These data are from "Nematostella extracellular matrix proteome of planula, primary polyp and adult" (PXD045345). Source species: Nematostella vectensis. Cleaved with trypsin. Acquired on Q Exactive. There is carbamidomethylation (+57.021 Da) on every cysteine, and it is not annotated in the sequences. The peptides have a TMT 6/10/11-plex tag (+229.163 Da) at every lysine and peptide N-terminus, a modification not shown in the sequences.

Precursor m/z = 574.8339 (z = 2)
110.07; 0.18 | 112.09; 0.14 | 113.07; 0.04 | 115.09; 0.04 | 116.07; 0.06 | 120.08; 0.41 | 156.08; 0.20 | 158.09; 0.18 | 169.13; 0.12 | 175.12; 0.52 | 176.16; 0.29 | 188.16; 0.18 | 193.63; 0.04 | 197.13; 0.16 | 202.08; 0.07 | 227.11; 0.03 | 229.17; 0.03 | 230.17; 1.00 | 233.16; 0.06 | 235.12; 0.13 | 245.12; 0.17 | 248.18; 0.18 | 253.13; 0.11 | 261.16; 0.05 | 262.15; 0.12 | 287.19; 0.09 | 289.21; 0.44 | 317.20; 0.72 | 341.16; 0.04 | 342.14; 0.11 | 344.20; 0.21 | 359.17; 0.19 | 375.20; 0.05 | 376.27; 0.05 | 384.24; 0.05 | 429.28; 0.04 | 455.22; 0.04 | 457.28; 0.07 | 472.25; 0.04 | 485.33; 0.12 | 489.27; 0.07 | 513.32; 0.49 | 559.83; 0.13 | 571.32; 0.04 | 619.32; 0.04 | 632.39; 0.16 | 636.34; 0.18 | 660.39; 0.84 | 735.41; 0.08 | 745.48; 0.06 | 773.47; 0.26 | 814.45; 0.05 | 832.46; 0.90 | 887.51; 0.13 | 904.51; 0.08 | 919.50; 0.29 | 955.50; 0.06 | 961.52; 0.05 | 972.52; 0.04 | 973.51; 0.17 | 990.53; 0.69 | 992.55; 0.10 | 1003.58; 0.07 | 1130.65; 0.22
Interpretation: SPVFINSR
P(correct): 99%
Mods: only the fixed ones; Elemental formula: C49[13C]4H86N13[15N]O14; Calculated mass: 1147.6552 Da; Bonds covered: 7 of 7; From protein: Uncharacterized protein (NEMVEDRAFT_v1g243450, A7S7W7); Protein positions: 435-442; Taxon: Nematostella vectensis
Ions assigned: [(230.17, "cleaved tag"), (832.46, "y7"), (660.39, "b4"), (317.20, "b1"), (175.12, "y1"), (513.32, "b3"), (289.21, "a1"), (120.08, "imm. F"), (773.47, "b5"), (344.20, "PVF internal"), (359.17, "y3-NH3"), (158.09, "y1-NH3"), (636.34, "y5"), (245.12, "y2-NH3"), (197.13, "PV internal"), (632.39, "a4"), (112.09, "imm. R-NH3"), (887.51, "b6"), (262.15, "y2"), (169.13, "PV-CO internal"), (485.33, "a3"), (735.41, "y6"), (457.28, "PVFI internal"), (489.27, "y4"), (202.08, "NS internal"), (745.48, "a5"), (233.16, "FI-CO internal"), (814.45, "y7-H2O"), (261.16, "FI internal"), (375.20, "FIN internal"), (619.32, "y5-NH3"), (472.25, "y4-NH3"), (571.32, "PVFIN internal")]